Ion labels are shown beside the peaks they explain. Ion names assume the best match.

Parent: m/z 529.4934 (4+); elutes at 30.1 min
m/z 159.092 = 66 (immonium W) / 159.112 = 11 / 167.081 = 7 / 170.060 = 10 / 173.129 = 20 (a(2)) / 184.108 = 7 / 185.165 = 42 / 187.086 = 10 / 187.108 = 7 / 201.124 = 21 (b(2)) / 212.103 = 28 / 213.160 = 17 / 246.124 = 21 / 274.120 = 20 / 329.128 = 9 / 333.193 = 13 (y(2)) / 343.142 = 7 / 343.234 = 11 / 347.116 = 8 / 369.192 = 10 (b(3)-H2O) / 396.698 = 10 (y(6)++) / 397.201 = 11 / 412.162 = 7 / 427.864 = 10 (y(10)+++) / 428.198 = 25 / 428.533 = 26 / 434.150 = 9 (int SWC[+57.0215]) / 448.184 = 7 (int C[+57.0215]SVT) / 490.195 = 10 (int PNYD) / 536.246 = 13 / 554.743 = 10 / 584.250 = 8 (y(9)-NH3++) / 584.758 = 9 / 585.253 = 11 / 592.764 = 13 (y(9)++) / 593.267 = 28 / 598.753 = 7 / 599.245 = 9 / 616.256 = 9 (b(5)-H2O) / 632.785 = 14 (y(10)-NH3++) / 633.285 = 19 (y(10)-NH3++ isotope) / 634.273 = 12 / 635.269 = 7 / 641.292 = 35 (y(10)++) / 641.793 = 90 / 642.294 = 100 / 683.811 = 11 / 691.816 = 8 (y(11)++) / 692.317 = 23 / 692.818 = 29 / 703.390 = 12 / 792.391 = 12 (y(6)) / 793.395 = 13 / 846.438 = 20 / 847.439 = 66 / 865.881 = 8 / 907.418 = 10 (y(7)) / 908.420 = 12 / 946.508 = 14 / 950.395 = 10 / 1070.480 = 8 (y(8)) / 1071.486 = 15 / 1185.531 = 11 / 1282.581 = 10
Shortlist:
#1 ISWC[+57.0215]SVTPNYDHH[+57.0215]GAWK	35%
#2 ISWC[+57.0215]SVTPNYDH[+57.0215]HGAWK	35%
The fragments leave the site open.
Neutral mass: 2113.944 Da

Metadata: This one is from Equus caballus. Conditions of this sample: material: seminal plasma. The protease here was trypsin. Fragmentation by HCD; spectra measured on Q Exactive HF.